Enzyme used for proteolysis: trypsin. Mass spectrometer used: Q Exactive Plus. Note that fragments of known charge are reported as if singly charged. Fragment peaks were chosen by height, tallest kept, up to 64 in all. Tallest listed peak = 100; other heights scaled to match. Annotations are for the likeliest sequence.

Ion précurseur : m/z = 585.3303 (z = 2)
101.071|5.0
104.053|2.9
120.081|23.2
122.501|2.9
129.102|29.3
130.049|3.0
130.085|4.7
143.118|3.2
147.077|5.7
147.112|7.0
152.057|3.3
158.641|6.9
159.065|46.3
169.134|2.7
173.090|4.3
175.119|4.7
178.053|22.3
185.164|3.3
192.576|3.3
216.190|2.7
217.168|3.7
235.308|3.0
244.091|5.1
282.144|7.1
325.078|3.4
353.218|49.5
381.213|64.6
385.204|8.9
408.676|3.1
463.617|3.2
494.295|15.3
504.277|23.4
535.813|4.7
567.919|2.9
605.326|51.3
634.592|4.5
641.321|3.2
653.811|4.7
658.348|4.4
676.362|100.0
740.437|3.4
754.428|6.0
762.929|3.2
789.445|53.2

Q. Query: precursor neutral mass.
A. It comes to 1168.646 Da, via (m/z − 1.00728) × 2.

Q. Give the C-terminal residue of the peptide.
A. K = lysine.

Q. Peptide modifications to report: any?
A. Yes, it is modified: cyclisation to pyroglutamate on the N-terminus.

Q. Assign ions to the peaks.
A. y1 +K at 147.112, y6 at 504.277, y7 +T at 605.326, y8 +A at 676.362, y9 +L at 789.445, b3 +(pyro)-QGI at 282.144, b4 +V at 381.213, b5 +L at 494.295, y1-18 at 129.102, y1-17 at 130.085, y8-18 at 658.348, a4 at 353.218, int AT at 173.090, Imm-Q at 101.071

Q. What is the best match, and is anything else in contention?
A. (pyro)-QGIVLATGGGSVK
ID confidence: 99%
Not ruled out: none